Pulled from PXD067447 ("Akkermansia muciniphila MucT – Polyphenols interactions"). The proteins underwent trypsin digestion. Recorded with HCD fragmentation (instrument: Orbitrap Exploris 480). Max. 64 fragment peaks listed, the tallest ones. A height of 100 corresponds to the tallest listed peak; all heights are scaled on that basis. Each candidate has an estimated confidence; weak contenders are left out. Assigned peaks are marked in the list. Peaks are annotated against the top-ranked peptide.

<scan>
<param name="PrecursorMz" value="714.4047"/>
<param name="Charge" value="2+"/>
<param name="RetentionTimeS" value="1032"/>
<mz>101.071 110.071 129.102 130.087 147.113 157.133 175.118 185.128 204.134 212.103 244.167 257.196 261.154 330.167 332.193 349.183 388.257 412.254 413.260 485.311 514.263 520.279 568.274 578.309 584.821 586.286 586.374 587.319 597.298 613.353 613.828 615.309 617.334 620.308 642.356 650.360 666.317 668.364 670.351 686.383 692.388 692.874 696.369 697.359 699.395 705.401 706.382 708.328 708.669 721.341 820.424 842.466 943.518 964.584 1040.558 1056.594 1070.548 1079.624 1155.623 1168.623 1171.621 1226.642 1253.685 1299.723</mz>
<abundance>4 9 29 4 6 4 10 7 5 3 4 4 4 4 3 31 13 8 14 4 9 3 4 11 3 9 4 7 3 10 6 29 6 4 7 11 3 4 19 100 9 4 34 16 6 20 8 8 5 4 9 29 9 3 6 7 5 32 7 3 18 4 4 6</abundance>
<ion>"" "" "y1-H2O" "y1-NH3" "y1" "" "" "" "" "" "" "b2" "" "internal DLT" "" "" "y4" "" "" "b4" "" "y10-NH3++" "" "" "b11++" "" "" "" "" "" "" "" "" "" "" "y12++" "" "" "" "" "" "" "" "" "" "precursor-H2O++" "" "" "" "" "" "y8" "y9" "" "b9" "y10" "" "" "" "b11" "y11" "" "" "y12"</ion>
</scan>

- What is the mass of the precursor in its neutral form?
  1426.795 Da, i.e. (m/z − 1.00728) × 2.

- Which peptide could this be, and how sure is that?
  KKDLTPEIDAGLK 90%

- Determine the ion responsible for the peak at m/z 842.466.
  m/z: 842.466 | Ion: y8 | Description: the last 8 residues (PEIDAGLK), charge 1+

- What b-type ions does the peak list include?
  b2, b4, b9 and b11.

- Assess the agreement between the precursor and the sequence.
  Theoretical m/z 714.4088; mass error -5.8 ppm.

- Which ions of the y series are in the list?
  y1, y4, y8, y9, y10, y11 and y12.